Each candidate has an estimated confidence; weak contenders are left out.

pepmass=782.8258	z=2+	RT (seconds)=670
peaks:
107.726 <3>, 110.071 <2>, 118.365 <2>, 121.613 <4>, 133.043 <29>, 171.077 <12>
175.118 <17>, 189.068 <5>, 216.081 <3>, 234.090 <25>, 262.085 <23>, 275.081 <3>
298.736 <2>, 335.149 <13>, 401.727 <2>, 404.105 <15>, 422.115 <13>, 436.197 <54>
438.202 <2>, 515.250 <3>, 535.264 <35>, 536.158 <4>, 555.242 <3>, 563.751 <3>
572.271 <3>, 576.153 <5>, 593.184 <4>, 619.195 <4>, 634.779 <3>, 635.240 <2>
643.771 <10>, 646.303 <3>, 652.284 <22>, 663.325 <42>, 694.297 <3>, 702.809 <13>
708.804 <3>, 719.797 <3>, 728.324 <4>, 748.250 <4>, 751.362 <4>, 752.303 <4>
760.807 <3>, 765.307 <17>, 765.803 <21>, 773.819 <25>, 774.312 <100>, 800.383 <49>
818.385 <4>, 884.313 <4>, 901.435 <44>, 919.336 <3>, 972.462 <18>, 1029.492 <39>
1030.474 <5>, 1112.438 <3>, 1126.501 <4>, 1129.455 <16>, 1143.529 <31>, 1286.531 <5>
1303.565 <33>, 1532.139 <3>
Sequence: C(+57.02)TC(+57.02)NGATHQVTC(+57.02)R, almost certain, 99%
Modified residues: carbamidomethylation on C1, carbamidomethylation on C3 and carbamidomethylation on C12; Molecular formula: C58H97N23O22S3; Monoisotopic mass: 1563.6341 Da; Precursor error: +1.9 ppm; Matched intensity: 86%; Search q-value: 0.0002; Measured neutral mass: 1563.637 Da; Stretches of unproven order: none
What each peak is: 774.312 is p-NH3++, 436.197 is y3, 800.383 is y6, 901.435 is y7, 663.325 is y5, 1029.492 is y9, 535.264 is y4, 1303.565 is y11, 1143.529 is y10, 133.043 is a1, 234.090 is a2, 773.819 is p-H2O++, 262.085 is b2, 652.284 is y11++, 972.462 is y8, 175.118 is y1, 1129.455 is b10, 404.105 is b3-H2O, 422.115 is b3, 702.809 is y12++, 335.149 is y2, 643.771 is y11-NH3++, 1286.531 is y11-NH3, 576.153 is b5-NH3, 536.158 is b4, 748.250 is b7-NH3, 884.313 is b8-H2O, 593.184 is b5, 1126.501 is y10-NH3, 515.250 is y9++, 646.303 is y5-NH3, 694.297 is y12-NH3++, 275.081 is C(+57.02)N internal, 1112.438 is b10-NH3, 563.751 is y10-NH3++, 572.271 is y10++, 110.071 is H immonium

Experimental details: Protein cleavage by trypsin.